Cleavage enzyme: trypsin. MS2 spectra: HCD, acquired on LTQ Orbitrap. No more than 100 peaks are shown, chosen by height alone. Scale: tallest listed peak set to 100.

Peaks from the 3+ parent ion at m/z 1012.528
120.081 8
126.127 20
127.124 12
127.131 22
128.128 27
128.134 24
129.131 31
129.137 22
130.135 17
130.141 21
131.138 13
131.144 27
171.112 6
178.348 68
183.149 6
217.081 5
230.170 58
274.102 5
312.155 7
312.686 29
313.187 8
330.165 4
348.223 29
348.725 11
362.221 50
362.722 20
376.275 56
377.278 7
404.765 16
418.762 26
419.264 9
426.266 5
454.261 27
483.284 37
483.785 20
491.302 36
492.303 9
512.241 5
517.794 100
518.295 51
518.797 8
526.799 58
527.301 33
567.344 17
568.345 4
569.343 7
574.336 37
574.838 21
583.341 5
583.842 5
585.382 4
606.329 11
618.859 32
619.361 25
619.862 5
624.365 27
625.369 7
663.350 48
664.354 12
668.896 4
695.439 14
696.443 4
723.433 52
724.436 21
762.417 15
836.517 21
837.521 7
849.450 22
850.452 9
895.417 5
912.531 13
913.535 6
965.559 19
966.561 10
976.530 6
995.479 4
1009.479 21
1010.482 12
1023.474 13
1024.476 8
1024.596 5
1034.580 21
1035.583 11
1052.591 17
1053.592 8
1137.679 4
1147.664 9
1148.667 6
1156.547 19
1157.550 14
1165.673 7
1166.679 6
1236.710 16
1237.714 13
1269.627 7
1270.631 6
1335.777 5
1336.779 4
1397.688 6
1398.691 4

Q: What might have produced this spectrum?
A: [TMT6plex]-SHLGVIESIAVSSEGALFC[Carbamidomethyl]SVGDDK[TMT6plex], probability 99%

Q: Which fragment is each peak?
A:
376.275 y1
491.302 y2
606.329 y3
663.350 y4
762.417 y5
849.450 y6
1009.479 y7
1156.547 y8
1269.627 y9
1397.688 y11
454.261 b2
567.344 b3
624.365 b4
312.686 b4^2+
723.433 b5
362.221 b5^2+
836.517 b6
418.762 b6^2+
965.559 b7
483.284 b7^2+
1052.591 b8
526.799 b8^2+
1165.673 b9
583.341 b9^2+
1236.710 b10
618.859 b10^2+
1335.777 b11
1034.580 b8-18
517.794 b8-18^2+
1147.664 b9-18
574.336 b9-18^2+
426.266 a2
695.439 a5
1024.596 a8
1137.679 a9
171.112 internal LG
217.081 internal ES
274.102 internal SEG
312.155 internal IES-18
330.165 internal IES
120.081 F immonium
230.170 cleaved tag
126.127 reporter
127.124 reporter
127.131 reporter
128.128 reporter
128.134 reporter
129.131 reporter
129.137 reporter
130.135 reporter
130.141 reporter
131.138 reporter
131.144 reporter
313.187 b4^2+ M+1
362.722 b5^2+ M+1
377.278 y1 M+1
419.264 b6^2+ M+1
483.785 b7^2+ M+1
492.303 y2 M+1
518.295 b8-18^2+ M+1
518.797 b8-18^2+ M+2
527.301 b8^2+ M+1
568.345 b3 M+1
574.838 b9-18^2+ M+1
583.842 b9^2+ M+1
619.361 b10^2+ M+1
619.862 b10^2+ M+2
625.369 b4 M+1
664.354 y4 M+1
696.443 a5 M+1
724.436 b5 M+1
837.521 b6 M+1
850.452 y6 M+1
966.561 b7 M+1
1010.482 y7 M+1
1035.583 b8-18 M+1
1053.592 b8 M+1
1148.667 b9-18 M+1
1157.550 y8 M+1
1166.679 b9 M+1
1237.714 b10 M+1
1270.631 y9 M+1
1336.779 b11 M+1
1398.691 y11 M+1

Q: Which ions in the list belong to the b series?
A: b2, b3, b4, b5, b6, b7, b8, b9, b10 and b11.

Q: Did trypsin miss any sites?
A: There are none.

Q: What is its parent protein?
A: Peptidylprolyl isomerase domain and WD repeat-containing protein 1 (PPWD1, Q96BP3, Homo sapiens), residues 131 to 155; it is shared, with other genes numbering 1.